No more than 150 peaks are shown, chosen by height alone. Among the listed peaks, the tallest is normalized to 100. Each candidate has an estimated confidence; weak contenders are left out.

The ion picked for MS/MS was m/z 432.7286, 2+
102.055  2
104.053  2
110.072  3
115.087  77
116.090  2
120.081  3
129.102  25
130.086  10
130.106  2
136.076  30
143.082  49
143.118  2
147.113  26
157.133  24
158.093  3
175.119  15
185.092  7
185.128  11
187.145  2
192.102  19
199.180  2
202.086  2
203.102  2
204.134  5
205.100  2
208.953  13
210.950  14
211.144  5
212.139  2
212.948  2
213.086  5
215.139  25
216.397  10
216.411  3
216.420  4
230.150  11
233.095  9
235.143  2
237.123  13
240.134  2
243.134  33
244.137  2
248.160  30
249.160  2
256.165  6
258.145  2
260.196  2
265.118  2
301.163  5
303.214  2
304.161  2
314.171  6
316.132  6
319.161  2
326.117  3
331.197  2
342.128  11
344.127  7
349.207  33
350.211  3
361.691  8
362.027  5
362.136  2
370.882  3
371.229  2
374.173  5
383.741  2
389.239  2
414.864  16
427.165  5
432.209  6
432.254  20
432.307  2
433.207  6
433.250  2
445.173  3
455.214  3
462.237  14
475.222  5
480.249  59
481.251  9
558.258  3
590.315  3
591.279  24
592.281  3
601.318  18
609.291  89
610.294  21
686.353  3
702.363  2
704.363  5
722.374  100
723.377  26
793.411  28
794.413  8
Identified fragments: 147.113 [y1]; 248.160 [y2]; 349.207 [y3]; 480.249 [y4]; 609.291 [y5]; 722.374 [y6]; 361.691 [y6 2+]; 793.411 [y7]; 143.082 [b2]; 256.165 [b3]; 129.102 [y1-H2O]; 130.086 [y1-NH3]; 230.150 [y2-H2O]; 331.197 [y3-H2O]; 462.237 [y4-H2O]; 591.279 [y5-H2O]; 704.363 [y6-H2O]; 115.087 [a2]; 157.133 [int AL-CO]; 185.092 [int TT-H2O]; 185.128 [int AL]; 203.102 [int TT]; 205.100 [int MT-CO]; 215.139 [int LE-CO]; 233.095 [int MT]; 243.134 [int LE]; 314.171 [int ALE]; 344.127 [int EMT-H2O]; 362.136 [int EMT]; 374.173 [int LEM]; 475.222 [int LEMT]; 102.055 [imm(E)]; 104.053 [imm(M)]; 116.090 [a2 iso1]; 130.106 [y1-H2O iso1]; 244.137 [int LE iso1]; 350.211 [y3 iso1]; 481.251 [y4 iso1]; 592.281 [y5-H2O iso1]; 610.294 [y5 iso1]; 723.377 [y6 iso1]; 794.413 [y7 iso1]
Match: AALEMTTK
Certainty: high
Molecular formula: C36H65N9O13S; Calculated mass: 863.4423 Da; Error: +0.5 ppm; Backbone bonds with an ion: 7 of 7; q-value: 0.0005; Order not shown by the fragments: none

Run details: Metaproteogenomic study of filamentous chemosynthetic microbial biofilms at a shallow-water CO2/H2S gas vent, comparing a young biofilm (grown 4 days on glass slides) with an established filament community on rocks. One sample of each stage was analysed by label-free metaproteomics, with metagenomes used for protein identification. Recorded for this sample: organism: microbial mat metagenome (Epsilon- and Gammaproteobacteria); material: filamentous microbial biofilm; setting: shallow-water marine gas vent, about 3 m depth; extract: total protein, Laemmli buffer and urea, in-gel trypsin digest; method: label-free nanoLC-MS/MS, C18, Q Exactive HF, data-dependent acquisition. Proteolysis was carried out with trypsin.